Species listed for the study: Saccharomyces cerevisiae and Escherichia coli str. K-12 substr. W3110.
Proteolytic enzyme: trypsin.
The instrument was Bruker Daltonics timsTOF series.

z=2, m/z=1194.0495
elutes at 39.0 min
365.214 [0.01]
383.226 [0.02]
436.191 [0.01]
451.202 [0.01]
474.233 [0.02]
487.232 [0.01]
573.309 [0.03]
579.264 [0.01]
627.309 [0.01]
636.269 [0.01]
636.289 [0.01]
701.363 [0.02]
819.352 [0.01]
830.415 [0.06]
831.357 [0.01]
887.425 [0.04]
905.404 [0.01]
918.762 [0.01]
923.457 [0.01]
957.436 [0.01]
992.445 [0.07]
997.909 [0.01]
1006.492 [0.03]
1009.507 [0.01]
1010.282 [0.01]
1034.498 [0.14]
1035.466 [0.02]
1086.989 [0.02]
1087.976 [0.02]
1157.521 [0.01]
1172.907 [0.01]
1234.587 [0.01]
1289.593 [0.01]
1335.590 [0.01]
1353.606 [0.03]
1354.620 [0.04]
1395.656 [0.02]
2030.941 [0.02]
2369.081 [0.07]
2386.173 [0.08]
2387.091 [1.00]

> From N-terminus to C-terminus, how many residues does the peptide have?
The peptide is 22 residues long.

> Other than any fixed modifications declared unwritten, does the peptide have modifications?
Modified: yes (carbamidomethylation on C3 and oxidation on M20).

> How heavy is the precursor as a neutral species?
The value is 2386.084 Da, the product of (m/z − 1.00728) and 2.

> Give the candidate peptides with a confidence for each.
TLC[Carbamidomethyl]VVQEGFPTYGGLEGGAM[Oxidation]ER (99%)

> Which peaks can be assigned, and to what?
| m/z | ion |
|---|---|
| 451.202 | y3 |
| 474.233 | b4 |
| 487.232 | int C[Carbamidomethyl]VVQ |
| 573.309 | b5 |
| 579.264 | y5 |
| 636.269 | y6 |
| 701.363 | b6 |
| 830.415 | b7 |
| 887.425 | b8 |
| 957.436 | y18^2+ |
| 992.445 | y10 |
| 1034.498 | b9 |
| 1086.989 | y20^2+ |
| 1335.590 | y13-H2O |
| 1353.606 | y13 |
| 1354.620 | y13 isotope |
| 1395.656 | b12 |
| 2387.091 | prec |

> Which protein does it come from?
Tryptophanase (tnaA, Q8XB34, Escherichia coli), residues 296 to 317.

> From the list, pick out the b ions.
b4, b5, b6, b7, b8, b9 and b12.

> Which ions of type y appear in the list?
y3, y5, y6, y10, y13, y18 and y20.